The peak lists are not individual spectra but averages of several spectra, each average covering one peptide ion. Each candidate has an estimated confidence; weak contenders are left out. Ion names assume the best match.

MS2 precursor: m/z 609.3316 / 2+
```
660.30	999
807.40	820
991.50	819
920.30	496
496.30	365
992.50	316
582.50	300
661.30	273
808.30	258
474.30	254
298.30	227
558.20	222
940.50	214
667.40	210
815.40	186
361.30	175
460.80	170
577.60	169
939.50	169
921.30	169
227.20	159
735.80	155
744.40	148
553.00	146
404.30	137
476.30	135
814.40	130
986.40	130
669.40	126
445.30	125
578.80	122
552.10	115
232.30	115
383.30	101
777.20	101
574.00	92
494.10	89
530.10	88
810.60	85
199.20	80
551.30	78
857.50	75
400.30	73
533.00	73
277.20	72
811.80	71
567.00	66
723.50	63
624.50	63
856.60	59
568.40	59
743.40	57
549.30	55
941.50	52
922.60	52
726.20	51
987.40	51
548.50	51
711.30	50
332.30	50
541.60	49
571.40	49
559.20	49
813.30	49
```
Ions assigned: 232.30 y2 +GR | 361.30 y3 +E | 474.30 y4 +L | 660.30 y6 +GE | 807.40 y7 +M[+15.9949] | 404.30 y7^2 | 920.30 y8 +L | 460.80 y8^2 | 991.50 y9 +A | 496.30 y9^2 | 553.00 y10^2 +L | 227.20 b2 +LL | 298.30 b3 +A | 558.20 b5 +LM[+15.9949] | 744.40 b7 +GE | 857.50 b8 +L | 986.40 b9 +E | 199.20 a2 | 383.30 a4 | 559.20 b5 M+1 | 661.30 y6 M+1 | 808.30 y7 M+1 | 921.30 y8 M+1 | 987.40 b9 M+1 | 992.50 y9 M+1
Suggested sequence: LLALM[+15.9949]GELEGR
Estimated probability: 99%
Modified residues: oxidation on M5 | Elemental formula: C52H92N14O17S | Theoretical neutral mass: 1216.6486 Da | Intensity explained: 64% | Bonds covered: 8 of 10 | From protein: Homoserine kinase (thrB, P00547) | Position in protein: 123-133 | Species: Escherichia coli | Residues the ladder does not order: G6-E7, G10-R11

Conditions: Organism(s): Escherichia coli. Fragmentation technique: CID. Expect fragment mass errors of up to 0.5 m/z.